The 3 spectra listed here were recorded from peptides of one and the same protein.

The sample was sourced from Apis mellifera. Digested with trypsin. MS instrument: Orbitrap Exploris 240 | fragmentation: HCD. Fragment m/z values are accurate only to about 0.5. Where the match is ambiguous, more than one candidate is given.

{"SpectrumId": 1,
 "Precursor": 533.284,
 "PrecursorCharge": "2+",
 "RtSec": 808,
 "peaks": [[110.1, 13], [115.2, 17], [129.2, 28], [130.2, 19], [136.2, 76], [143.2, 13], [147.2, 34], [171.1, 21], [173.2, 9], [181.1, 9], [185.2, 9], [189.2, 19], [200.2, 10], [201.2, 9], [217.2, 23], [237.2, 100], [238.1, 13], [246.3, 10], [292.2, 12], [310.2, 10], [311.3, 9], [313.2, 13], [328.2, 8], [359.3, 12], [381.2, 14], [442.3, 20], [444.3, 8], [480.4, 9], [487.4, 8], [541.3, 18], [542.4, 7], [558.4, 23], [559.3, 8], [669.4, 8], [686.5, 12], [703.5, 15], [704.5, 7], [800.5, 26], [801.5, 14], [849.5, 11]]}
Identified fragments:
m/z 129.2: y1-H2O
m/z 136.2: immonium Y
m/z 147.2: y1
m/z 189.2: a2
m/z 217.2: b2
m/z 246.3: y2
m/z 359.3: y3
m/z 487.4: y4
m/z 541.3: y5-NH3
m/z 542.4: y5-NH3 iso1
m/z 558.4: y5
m/z 559.3: y5 iso1
m/z 669.4: y6-NH3
m/z 686.5: y6
m/z 849.5: y7
Top hit: TDYQAQLVK (very high, 99%)

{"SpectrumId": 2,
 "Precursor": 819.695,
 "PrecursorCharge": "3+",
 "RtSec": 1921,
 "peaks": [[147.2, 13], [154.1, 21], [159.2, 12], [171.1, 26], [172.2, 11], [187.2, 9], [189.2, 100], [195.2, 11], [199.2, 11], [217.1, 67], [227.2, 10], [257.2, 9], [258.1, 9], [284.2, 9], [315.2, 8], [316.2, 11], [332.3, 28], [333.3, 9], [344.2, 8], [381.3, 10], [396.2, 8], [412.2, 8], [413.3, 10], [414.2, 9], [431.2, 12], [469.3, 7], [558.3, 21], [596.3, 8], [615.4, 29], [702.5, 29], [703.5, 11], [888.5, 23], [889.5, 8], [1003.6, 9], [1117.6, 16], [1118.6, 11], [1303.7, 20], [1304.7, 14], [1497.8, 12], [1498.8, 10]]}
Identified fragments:
m/z 147.2: y1
m/z 159.2: immonium W
m/z 189.2: a2
m/z 199.2: b2-H2O
m/z 217.1: b2
m/z 257.2: y2-H2O
m/z 315.2: y3-NH3
m/z 332.3: y3
m/z 344.2: b4-NH3
m/z 558.3: y5
m/z 615.4: y6
m/z 702.5: y7
m/z 703.5: y7 iso1
m/z 888.5: y8
m/z 889.5: y8 iso1
m/z 1003.6: y9
m/z 1117.6: y10
m/z 1118.6: y10 iso1
m/z 1303.7: y11
m/z 1304.7: y11 iso1
m/z 1497.8: y13
m/z 1498.8: y13 iso1
Top hit: SESGGNDVTLGHWNDWSGPEGQK (very high, 99%)

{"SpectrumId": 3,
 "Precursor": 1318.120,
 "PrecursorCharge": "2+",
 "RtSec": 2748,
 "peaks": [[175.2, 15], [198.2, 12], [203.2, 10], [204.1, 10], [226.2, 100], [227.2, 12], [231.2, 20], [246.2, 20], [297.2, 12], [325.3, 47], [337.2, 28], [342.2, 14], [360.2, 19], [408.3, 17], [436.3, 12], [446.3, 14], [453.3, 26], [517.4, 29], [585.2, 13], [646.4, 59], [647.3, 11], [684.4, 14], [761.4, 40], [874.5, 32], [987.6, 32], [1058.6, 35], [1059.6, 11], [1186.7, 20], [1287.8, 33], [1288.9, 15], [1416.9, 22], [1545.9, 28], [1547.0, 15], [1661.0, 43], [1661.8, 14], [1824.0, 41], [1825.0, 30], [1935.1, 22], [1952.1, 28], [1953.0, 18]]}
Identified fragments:
m/z 175.2: y1
m/z 203.2: a2
m/z 231.2: b2
m/z 246.2: y2
m/z 342.2: b3-H2O
m/z 360.2: b3
m/z 446.3: y4
m/z 517.4: y5
m/z 585.2: b5
m/z 646.4: y6
m/z 647.3: y6 iso1
m/z 684.4: b6
m/z 761.4: y7
m/z 874.5: y8
m/z 987.6: y9
m/z 1058.6: y10
m/z 1059.6: y10 iso1
m/z 1186.7: y11
m/z 1287.8: y12
m/z 1288.9: y12 iso1
m/z 1416.9: y13
m/z 1545.9: y14
m/z 1547.0: y14 iso1
m/z 1661.0: y15
m/z 1661.8: y15 iso1
m/z 1824.0: y16
m/z 1825.0: y16 iso1
m/z 1952.1: y17
m/z 1953.0: y17 iso1
Top hit: TEEPQVQYDEETQALIDEATVAR (very high, 99%)

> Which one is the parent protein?
Glucosidase 2 subunit beta (552747, A0A7M7TFY7).

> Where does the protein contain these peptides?
TDYQAQLVK (164-172), TEEPQVQYDEETQALIDEATVAR (353-375), SESGGNDVTLGHWNDWSGPEGQK (438-460).

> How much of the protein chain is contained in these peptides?
covered=55; length=526 residues; coverage=10%